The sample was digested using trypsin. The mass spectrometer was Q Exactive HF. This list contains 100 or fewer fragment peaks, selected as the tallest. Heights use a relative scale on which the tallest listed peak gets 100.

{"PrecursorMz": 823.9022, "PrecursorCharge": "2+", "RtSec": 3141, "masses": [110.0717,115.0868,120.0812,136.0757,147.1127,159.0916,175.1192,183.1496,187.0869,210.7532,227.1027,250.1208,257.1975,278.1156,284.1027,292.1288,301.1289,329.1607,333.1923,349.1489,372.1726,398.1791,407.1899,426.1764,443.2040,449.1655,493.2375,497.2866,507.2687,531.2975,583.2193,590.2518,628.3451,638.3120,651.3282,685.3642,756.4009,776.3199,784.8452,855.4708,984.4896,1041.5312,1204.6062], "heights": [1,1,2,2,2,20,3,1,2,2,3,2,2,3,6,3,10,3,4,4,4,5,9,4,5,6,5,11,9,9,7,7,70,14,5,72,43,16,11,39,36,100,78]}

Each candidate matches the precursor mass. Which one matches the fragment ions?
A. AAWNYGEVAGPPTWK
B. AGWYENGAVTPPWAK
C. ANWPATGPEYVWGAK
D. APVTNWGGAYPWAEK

It's A: AAWNYGEVAGPPTWK. b and y ions matched to peaks: 11 for A, 1 for B, 3 for C and 1 for D.

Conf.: 0.99
Interpreted peaks:
ion	m/z
y1	147.1127
y2	333.1923
y4	531.2975
y5	628.3451
y6	685.3642
y7	756.4009
y8	855.4708
y10	1041.5312
y11	1204.6062
b3	329.1607
b4	443.2040
b4-NH3	426.1764
a2	115.0868
internal NY-CO	250.1208
internal NY	278.1156
internal WN	301.1289
immonium Y	136.0757
immonium W	159.0916